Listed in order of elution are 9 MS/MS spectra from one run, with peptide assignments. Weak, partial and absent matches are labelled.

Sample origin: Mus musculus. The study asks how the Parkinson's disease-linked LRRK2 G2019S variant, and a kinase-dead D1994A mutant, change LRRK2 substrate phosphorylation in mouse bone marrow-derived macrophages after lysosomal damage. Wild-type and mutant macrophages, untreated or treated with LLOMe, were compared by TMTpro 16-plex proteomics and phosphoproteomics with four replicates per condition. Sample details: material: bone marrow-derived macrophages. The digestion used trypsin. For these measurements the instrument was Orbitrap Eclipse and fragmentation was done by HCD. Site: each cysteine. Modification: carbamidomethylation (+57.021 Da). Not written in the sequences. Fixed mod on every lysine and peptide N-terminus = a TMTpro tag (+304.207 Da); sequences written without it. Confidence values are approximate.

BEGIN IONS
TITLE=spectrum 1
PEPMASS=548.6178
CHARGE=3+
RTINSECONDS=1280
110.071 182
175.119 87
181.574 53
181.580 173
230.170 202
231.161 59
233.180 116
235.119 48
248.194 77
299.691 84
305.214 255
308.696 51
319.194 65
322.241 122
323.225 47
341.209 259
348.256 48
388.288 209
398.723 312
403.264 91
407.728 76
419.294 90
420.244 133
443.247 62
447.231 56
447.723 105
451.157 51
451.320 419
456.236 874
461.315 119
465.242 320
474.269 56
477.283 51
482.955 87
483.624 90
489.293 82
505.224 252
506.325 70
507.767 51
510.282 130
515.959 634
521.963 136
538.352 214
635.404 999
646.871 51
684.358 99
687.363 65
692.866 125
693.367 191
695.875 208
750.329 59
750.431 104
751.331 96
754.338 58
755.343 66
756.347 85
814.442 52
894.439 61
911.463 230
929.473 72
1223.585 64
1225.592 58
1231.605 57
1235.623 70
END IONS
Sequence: RHT(+79.97)DDPSK
Confidence: 0.99
Modified residues: phosphorylation on T3
Bonds covered: 6 of 7
Order taken from the database: T3-D4
Fragment annotation:
H immonium: 110.071
b1 2+: 231.161
b2 2+: 299.691
tag ion: 305.214
b3-H3PO4 2+: 341.209
b4-H3PO4 2+: 398.723
y1: 451.320
b5-H3PO4 2+: 456.236
b1: 461.315
b5 2+: 505.224
p-H3PO4 3+: 515.959
y2: 538.352
y3: 635.404
y4: 750.431
b5-H3PO4: 911.463

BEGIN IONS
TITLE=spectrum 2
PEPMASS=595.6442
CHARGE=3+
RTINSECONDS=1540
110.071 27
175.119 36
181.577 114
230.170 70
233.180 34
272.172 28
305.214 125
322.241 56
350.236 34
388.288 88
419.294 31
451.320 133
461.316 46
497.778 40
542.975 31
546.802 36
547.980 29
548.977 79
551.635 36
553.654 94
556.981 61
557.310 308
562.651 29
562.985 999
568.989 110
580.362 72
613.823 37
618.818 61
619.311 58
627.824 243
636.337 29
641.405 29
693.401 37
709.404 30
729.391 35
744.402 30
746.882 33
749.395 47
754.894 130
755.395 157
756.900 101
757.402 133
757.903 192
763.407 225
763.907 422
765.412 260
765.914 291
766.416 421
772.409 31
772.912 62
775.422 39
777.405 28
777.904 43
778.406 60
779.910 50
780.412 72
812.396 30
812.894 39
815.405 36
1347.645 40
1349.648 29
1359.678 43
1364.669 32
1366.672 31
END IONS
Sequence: RYS(+79.97)EREEK
Confidence: 0.99
Modified residues: phosphorylation on S3
Bonds covered: 5 of 7
Order taken from the database: Y2-S3, E4-R5
Fragment annotation:
tag ion: 305.214
y1: 451.320
b1: 461.316
y5 2+: 497.778
p-H3PO4 3+: 562.985
y2: 580.362
y7-H3PO4 2+: 613.823
b7-H3PO4 2+: 618.818
b3-H3PO4: 693.401
y3: 709.404

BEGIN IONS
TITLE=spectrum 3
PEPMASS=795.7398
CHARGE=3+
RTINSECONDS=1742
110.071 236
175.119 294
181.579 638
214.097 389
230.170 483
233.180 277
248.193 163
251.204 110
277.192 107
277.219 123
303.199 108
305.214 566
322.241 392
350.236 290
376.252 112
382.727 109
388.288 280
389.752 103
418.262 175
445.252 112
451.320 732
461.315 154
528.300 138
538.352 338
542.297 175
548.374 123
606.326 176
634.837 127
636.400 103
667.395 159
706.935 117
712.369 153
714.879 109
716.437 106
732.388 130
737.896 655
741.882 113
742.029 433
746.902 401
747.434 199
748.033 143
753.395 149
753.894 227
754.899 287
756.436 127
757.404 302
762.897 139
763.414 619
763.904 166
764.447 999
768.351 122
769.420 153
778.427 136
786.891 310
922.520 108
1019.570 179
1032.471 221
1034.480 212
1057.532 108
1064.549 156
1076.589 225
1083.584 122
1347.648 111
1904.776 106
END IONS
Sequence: RVSSET(+79.97)HQGPGTPESK
Confidence: 0.50
Competing matches: RVSS(+79.97)ETHQGPGTPESK (0.30); RVS(+79.97)SETHQGPGTPESK (0.15)
Fragment annotation for the first candidate:
H immonium: 110.071
tag ion: 305.214
y4 2+: 382.727
y1: 451.320
b1: 461.315
y2: 538.352
b7-H3PO4 2+: 542.297
b8-H3PO4 2+: 606.326
b9-H3PO4 2+: 634.837
y3: 667.395
b4-H2O: 716.437
y4: 764.447
y6: 922.520
y7: 1019.570
y8: 1076.589
b7-H3PO4: 1083.584

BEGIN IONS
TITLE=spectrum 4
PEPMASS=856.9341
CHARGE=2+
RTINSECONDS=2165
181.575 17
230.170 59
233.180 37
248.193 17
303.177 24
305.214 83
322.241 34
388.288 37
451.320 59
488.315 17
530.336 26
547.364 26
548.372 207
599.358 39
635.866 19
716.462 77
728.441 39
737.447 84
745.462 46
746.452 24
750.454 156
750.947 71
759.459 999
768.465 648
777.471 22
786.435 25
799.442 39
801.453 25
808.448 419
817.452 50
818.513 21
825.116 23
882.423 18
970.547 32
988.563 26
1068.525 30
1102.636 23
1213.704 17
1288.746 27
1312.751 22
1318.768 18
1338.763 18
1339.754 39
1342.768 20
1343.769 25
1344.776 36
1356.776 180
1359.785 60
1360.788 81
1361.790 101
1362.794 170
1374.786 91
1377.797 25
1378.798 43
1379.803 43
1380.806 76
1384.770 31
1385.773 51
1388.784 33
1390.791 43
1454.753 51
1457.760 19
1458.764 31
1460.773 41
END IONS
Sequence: S(+79.97)RSTT(+79.97)PAPK
Confidence: 0.30
Competing matches: S(+79.97)RS(+79.97)TTPAPK (0.25); S(+79.97)RST(+79.97)TPAPK (0.15); SRS(+79.97)TT(+79.97)PAPK (0.05)
Fragment annotation for the first candidate:
tag ion: 305.214
y1: 451.320
b2-H3PO4: 530.336
y2: 548.372
y4: 716.462
y7-NH3: 1068.525

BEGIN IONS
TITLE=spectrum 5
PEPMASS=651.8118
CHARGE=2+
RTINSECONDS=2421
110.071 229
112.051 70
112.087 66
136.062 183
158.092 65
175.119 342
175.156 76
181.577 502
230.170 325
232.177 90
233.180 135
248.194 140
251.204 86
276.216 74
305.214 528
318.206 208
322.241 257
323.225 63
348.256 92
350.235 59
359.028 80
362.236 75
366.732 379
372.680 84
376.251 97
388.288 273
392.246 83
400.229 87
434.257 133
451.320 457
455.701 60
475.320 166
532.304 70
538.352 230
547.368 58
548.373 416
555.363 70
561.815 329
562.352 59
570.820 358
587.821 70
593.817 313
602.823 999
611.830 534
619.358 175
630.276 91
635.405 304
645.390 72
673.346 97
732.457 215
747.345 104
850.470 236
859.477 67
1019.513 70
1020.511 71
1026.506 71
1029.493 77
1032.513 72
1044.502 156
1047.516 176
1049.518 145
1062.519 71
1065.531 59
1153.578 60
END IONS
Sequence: ASS(+79.97)LCGPAR
Confidence: 0.55
Competing matches: AS(+79.97)SLCGPAR (0.45)
Fragment annotation for the first candidate:
R-NH3 immonium: 112.087
y1-NH3: 158.092
y1: 175.119
tag ion: 305.214
a1: 348.256
b1: 376.251
y4: 400.229
b3-H3PO4: 532.304
p-H3PO4 2+: 602.823
b3: 630.276
b4-H3PO4: 645.390
y6: 673.346

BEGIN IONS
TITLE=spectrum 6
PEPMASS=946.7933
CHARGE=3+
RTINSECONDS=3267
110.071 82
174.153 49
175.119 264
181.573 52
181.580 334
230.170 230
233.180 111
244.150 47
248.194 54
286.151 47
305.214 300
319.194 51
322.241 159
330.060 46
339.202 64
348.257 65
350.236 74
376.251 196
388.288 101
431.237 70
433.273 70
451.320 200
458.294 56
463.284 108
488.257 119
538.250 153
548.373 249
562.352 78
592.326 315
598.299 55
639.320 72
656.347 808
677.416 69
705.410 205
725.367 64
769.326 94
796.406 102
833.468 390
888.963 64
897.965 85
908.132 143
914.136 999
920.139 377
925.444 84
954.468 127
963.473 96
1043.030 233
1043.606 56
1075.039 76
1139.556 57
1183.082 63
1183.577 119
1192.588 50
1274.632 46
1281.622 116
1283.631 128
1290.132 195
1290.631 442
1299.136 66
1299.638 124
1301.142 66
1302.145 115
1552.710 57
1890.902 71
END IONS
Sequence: ASEIQPLQGTSENREAS(+79.97)PAGGAQR
Confidence: 0.99
Modified residues: phosphorylation on S17
Bonds covered: 10 of 23
Order taken from the database: P6-L7, Q8-S17, P18-A19, G21-Q23
Fragment annotation:
y1: 175.119
y2-NH3: 286.151
tag ion: 305.214
internal-IQP: 339.202
a1: 348.257
b1: 376.251
y4: 431.237
b2: 463.284
y5: 488.257
b3: 592.326
y12-H3PO4 2+: 598.299
y7-NH3: 639.320
y7: 656.347
a4: 677.416
b4: 705.410
y8-H3PO4: 725.367
y9-H3PO4: 796.406
b5: 833.468
p-H3PO4 3+: 914.136
y10-H3PO4: 925.444
y19-H3PO4 2+: 954.468
b17-H3PO4 2+: 1043.030
b7: 1043.606
y21-H3PO4 2+: 1075.039
y22-H3PO4 2+: 1139.556
y23-H3PO4 2+: 1183.082
y23-H3PO4 2+ 13C: 1183.577

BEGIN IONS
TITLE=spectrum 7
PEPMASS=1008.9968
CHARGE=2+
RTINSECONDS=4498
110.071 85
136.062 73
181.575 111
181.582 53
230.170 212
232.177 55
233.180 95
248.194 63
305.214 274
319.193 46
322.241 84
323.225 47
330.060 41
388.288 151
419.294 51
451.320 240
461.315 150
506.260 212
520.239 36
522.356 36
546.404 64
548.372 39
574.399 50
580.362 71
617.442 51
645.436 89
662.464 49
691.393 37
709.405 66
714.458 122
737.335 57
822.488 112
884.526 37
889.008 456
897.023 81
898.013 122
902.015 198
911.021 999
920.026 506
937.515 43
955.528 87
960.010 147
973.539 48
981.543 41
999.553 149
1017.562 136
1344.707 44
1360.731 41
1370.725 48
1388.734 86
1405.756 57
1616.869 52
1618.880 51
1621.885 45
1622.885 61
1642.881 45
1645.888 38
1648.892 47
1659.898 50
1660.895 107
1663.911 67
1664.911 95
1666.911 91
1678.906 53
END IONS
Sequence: RLAS(+79.97)TS(+79.97)DIEEK
Confidence: 0.75
Competing matches: RLAST(+79.97)S(+79.97)DIEEK (0.15); RLAS(+79.97)T(+79.97)SDIEEK (0.05)
Fragment annotation for the first candidate:
tag ion: 305.214
y1: 451.320
b1: 461.315
a2: 546.404
b2: 574.399
y2: 580.362
a3: 617.442
b3: 645.436
y3-H2O: 691.393
y3: 709.405
b4-H3PO4: 714.458
y4: 822.488
y5: 937.515
p-H3PO4 2+: 960.010

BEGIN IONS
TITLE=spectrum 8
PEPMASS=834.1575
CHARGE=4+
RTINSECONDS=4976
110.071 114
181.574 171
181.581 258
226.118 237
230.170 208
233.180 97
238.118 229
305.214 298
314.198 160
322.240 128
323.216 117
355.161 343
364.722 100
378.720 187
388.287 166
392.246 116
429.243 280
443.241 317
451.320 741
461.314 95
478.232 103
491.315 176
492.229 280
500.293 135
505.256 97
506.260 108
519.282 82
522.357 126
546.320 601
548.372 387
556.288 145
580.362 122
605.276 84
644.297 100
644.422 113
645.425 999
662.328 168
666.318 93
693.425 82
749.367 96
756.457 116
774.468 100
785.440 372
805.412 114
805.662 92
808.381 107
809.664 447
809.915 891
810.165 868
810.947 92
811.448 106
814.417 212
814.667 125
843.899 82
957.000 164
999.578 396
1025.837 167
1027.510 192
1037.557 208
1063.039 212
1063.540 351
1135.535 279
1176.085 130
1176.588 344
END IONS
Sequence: RPS(+79.97)EEPEPDYEAIQTLNREDEK
Confidence: 0.90
Modified residues: phosphorylation on S3
Bonds covered: 7 of 21
Order taken from the database: P2-E5, P6-E7, P8-D9, Y10-E11, A12-D20
Fragment annotation:
tag ion: 305.214
b3-H3PO4 2+: 314.198
b4-H3PO4 2+: 378.720
b5-H3PO4 2+: 443.241
y1: 451.320
b1: 461.314
b5 2+: 492.229
b7-H3PO4 2+: 556.288
y2: 580.362
b7 2+: 605.276
b9-H3PO4 2+: 662.328
b11-H3PO4 2+: 808.381
p-H3PO4 4+: 809.664
p-H3PO4 4+ 13C: 809.915
p-H3PO4 4+ 13C2: 810.165
y11 2+: 810.947
y11 2+ 13C: 811.448
b12-H3PO4 2+: 843.899
y13 2+: 957.000
y15 2+: 1063.039
y15 2+ 13C: 1063.540
y17 2+: 1176.085
y17 2+ 13C: 1176.588

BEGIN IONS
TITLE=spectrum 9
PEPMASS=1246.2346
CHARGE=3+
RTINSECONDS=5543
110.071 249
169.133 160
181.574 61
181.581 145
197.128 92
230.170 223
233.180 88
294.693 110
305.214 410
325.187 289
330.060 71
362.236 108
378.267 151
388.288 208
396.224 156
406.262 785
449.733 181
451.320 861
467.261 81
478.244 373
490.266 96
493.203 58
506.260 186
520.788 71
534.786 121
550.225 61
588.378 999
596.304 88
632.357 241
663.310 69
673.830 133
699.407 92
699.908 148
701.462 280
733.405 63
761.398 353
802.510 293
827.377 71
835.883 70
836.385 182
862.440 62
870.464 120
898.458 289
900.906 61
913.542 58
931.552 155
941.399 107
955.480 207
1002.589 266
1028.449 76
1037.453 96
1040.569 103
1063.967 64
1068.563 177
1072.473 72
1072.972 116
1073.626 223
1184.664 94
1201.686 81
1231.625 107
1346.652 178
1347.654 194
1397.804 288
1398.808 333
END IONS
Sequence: TPEEHGLYDGS(+79.97)TDEES(+79.97)GAPVQAAETLHK
Confidence: 0.45
Competing matches: TPEEHGLYDGS(+79.97)T(+79.97)DEESGAPVQAAETLHK (0.30); TPEEHGLYDGST(+79.97)DEES(+79.97)GAPVQAAETLHK (0.20)
Fragment annotation for the first candidate:
H immonium: 110.071
internal-PV-CO: 169.133
internal-PV: 197.128
y2 2+: 294.693
tag ion: 305.214
internal-PVQ: 325.187
a1: 378.267
internal-APVQ: 396.224
b1: 406.262
b5 2+: 449.733
y1: 451.320
internal-PVQAA: 467.261
b6 2+: 478.244
internal-PEEH: 493.203
b7 2+: 534.786
internal-PEEHG: 550.225
y2: 588.378
internal-PVQAAE: 596.304
b3: 632.357
internal-PEEHGL: 663.310
b9 2+: 673.830
y10 2+: 699.407
y10 2+ 13C: 699.908
y3: 701.462
a4: 733.405
b4: 761.398
y4: 802.510
a5: 870.464
b5: 898.458
y5-H2O: 913.542
y5: 931.552
b6: 955.480
y6: 1002.589
a7: 1040.569
b7: 1068.563
y7: 1073.626
y8-NH3: 1184.664
y8: 1201.686
b8: 1231.625
b9: 1346.652
b9 13C: 1347.654
y10: 1397.804
y10 13C: 1398.808